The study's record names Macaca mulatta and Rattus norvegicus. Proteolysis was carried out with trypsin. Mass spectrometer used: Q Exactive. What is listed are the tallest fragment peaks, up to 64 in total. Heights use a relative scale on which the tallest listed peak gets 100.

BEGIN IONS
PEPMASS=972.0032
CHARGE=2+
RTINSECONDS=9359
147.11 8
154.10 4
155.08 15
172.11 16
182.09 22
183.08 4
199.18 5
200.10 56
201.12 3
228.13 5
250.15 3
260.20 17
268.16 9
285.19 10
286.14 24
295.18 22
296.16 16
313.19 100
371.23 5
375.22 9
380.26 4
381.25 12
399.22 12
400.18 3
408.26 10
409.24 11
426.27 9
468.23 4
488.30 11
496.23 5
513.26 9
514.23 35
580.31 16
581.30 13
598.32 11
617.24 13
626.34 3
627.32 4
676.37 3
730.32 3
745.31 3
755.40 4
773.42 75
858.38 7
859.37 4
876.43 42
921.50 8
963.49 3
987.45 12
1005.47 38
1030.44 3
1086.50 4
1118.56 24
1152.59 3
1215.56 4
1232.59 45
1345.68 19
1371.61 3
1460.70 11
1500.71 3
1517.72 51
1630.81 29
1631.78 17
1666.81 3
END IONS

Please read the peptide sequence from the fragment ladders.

Since the precursor at m/z 972.0032 has charge 2+, its neutral mass is 1941.992 Da.

y-ion series, C-terminus onward, starting at 19.018 (water plus a proton):
y1 147.11: +128.09 = K
y2 260.20: +113.09 = L/I
y3 375.22: +115.02 = D
y4 488.30: +113.08 = L/I
y6 676.37: +188.07 = a gap that fits G + M, or S + T (order open)
y7 773.42: +97.05 = P
y8 876.43: +103.01 = C
y9 1005.47: +129.04 = E
y10 1118.56: +113.09 = L/I
y11 1232.59: +114.03 = N
y12 1345.68: +113.09 = L/I
y13 1460.70: +115.02 = D
y14 1517.72: +57.02 = G
y15 1630.81: +113.09 = L/I
MH+ - last y ion: 312.19 = maybe R + R

b series, read from the N-terminus, beginning at a proton (1.007):
b2 200.10: +199.09 = a gap that fits A + Q (order open)
b3 313.19: +113.09 = L/I
b4 426.27: +113.08 = L/I
b6 598.32: +172.05 = a gap that fits D + G (order open)

Reading, N- to C-terminus: {199.09}LLGDLNLECP{188.07}LDLK (unresolved stretches are given as masses). Mass does not tell L from I, so L stands for either.

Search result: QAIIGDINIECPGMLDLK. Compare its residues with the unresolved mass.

QA weighs 199.096, for the gap of 199.09.
GM weighs 188.062, for the gap of 188.07.
Total: 1941.990 Da calculated, 1941.992 Da from the precursor.

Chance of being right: 99%
Peak assignments:
  313.19 b3
  773.42 y7
  200.10 b2
  1517.72 y14
  1232.59 y11
  876.43 y8
  1005.47 y9
  514.23 internal-PGMLD
  1630.81 y15
  286.14 internal-IGD
  1118.56 y10
  182.09 b2-18
  295.18 b3-18
  1345.68 y12
  260.20 y2
  580.31 b6-18
  172.11 a2
  296.16 b3-17
  155.08 internal-PG
  581.30 b6-17
  987.45 y9-18
  399.22 internal-IIGD
  598.32 b6
  488.30 y4
  1460.70 y13
  409.24 b4-17
  408.26 b4-18
  285.19 a3
  375.22 y3
  426.27 b4
  921.50 b9-17
  147.11 y1
  228.13 internal-IN
  1215.56 y11-17
  755.40 y7-18
  627.32 internal-PGMLDL
  183.08 b2-17
  400.18 internal-GDIN
  1500.71 y14-17
  963.49 prec-17^2
  676.37 y6